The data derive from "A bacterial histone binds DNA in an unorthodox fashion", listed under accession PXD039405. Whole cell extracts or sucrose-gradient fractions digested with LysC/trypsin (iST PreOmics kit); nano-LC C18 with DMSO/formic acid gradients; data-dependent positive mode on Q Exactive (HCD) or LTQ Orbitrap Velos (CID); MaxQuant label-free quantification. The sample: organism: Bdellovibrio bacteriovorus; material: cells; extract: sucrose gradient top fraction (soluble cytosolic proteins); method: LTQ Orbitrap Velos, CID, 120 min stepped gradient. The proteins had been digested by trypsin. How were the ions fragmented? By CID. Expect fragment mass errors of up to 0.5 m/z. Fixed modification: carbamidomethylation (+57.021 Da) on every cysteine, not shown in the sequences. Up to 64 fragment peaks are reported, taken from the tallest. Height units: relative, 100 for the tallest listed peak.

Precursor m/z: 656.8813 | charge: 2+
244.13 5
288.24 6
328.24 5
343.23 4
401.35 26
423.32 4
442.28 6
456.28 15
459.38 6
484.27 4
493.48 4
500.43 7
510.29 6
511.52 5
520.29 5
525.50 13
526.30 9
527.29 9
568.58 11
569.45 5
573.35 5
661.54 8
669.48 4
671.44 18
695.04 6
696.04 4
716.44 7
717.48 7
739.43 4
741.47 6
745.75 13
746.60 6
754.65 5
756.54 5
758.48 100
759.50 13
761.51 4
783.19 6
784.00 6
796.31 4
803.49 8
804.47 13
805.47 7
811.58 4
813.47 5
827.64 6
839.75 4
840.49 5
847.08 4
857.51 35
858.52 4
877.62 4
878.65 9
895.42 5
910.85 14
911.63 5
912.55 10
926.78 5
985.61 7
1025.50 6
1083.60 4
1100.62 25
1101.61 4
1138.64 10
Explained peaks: [(288.24, "y2"), (401.35, "y3"), (500.43, "y4"), (671.44, "y6"), (758.48, "y7"), (857.51, "y8"), (985.61, "y9"), (1100.62, "y10"), (328.24, "b3"), (456.28, "b4"), (756.54, "b7"), (813.47, "b8"), (912.55, "b9"), (1025.50, "b10"), (1138.64, "b11"), (741.47, "y7-NH3"), (840.49, "y8-NH3"), (1083.60, "y10-NH3"), (739.43, "b7-NH3"), (895.42, "b9-NH3"), (759.50, "y7 M+1"), (858.52, "y8 M+1"), (1101.61, "y10 M+1")]
Proposed peptides:
  VLDQVSNGVLIR (prob. 99%)
Modified residues: none | Molecular formula: C57H101N17O18 | Calculated monoisotopic mass: 1311.7510 Da | Share of listed intensity explained: 55% | Bond coverage: 10 of 11 | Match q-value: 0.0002 | Measured neutral mass: 1311.748 Da | Order taken from the database: V1-L2